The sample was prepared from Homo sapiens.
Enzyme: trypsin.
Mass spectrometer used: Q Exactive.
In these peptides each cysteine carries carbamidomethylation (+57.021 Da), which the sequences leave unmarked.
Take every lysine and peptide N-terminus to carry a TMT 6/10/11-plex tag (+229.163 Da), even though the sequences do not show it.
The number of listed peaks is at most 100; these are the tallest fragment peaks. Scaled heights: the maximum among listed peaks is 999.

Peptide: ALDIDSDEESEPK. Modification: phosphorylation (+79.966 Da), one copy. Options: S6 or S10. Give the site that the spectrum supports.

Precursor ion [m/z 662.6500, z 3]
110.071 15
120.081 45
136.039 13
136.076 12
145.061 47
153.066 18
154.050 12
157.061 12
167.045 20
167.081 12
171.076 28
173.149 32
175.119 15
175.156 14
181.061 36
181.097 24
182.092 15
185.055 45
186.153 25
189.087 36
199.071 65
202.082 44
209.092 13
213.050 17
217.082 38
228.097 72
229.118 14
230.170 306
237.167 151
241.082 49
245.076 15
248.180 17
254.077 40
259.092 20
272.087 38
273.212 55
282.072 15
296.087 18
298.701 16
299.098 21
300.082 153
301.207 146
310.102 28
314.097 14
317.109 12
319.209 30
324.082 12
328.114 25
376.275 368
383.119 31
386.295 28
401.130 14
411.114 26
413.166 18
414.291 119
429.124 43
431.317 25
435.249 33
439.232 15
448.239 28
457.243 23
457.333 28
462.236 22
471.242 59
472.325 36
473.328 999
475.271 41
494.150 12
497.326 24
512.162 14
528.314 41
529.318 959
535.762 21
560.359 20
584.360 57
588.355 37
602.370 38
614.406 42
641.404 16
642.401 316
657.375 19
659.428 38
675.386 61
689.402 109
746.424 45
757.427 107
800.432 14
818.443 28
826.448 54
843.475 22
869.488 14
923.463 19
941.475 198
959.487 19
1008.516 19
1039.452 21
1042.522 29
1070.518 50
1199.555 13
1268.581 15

The residue carrying it is S6: ALDIDS[+79.9663]DEESEPK. Modification at S6 explains y4 at 689.402, y5 at 818.443 and b7 at 1039.452; modification at S10 does not.

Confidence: 0.99
Assignments: 473.328 = y2 | 529.318 = b3 | 376.275 = y1 | 642.401 = b4 | 230.170 = intact tag | 941.475 = b7-98 | 237.167 = y2^2 | 301.207 = b1 | 414.291 = b2 | 689.402 = y4 | 757.427 = b5 | 199.071 = ES-18 internal | 584.360 = y3-18 | 273.212 = a1 | 826.448 = b6-98 | 1070.518 = b8-98 | 241.082 = EE-18 internal | 614.406 = a4 | 217.082 = ES internal | 602.370 = y3 | 189.087 = ES-28 internal | 386.295 = a2 | 818.443 = y5 | 1039.452 = b7 | 259.092 = EE internal | 245.076 = DE internal | 229.118 = LD internal | 800.432 = y5-18 | 1199.555 = b9-98